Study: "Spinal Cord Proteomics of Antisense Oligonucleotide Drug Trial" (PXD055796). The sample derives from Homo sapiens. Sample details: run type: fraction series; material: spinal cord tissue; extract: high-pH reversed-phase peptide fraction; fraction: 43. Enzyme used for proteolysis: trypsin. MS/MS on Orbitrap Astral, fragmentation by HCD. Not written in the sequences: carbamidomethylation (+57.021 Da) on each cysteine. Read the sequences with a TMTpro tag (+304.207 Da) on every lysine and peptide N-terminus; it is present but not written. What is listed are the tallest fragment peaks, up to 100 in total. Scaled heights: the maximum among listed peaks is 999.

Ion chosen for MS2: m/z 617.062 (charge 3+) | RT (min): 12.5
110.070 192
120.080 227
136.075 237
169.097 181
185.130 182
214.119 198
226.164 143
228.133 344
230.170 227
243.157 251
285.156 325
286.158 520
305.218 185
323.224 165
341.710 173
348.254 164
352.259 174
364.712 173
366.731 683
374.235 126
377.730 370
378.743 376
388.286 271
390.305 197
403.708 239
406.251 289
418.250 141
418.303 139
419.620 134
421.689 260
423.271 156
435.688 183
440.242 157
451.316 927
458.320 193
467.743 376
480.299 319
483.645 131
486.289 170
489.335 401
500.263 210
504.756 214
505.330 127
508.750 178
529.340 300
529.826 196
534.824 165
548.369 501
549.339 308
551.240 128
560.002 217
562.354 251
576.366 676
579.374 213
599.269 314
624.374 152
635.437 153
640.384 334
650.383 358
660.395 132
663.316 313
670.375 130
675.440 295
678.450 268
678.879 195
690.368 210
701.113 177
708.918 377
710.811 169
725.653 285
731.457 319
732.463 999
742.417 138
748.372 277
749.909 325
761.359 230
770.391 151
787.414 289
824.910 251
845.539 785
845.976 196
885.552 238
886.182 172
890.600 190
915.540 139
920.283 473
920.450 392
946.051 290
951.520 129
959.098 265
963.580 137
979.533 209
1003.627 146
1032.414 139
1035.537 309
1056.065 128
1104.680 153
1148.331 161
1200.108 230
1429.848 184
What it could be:
- SIAVGLNVLVQK: confident
Modified residues: only the fixed ones
Molecular formula: C72[13C]14H151N17[15N]4O22
Protein match: Sideroflexin-5 (SFXN5, Q8TD22)
Taxon: Homo sapiens
Cleavage: one end was not made by the enzyme
Residues the ladder does not order: S1-I2, V8-L9
Fragment matches:
226.164 → y1^2+
228.133 → internal AVG
285.156 → internal GLN
451.316 → y1
505.330 → b2
548.369 → a3
562.354 → y2-17
576.366 → b3
579.374 → y2
675.440 → b4
678.450 → y3
732.463 → b5
845.539 → b6
890.600 → y5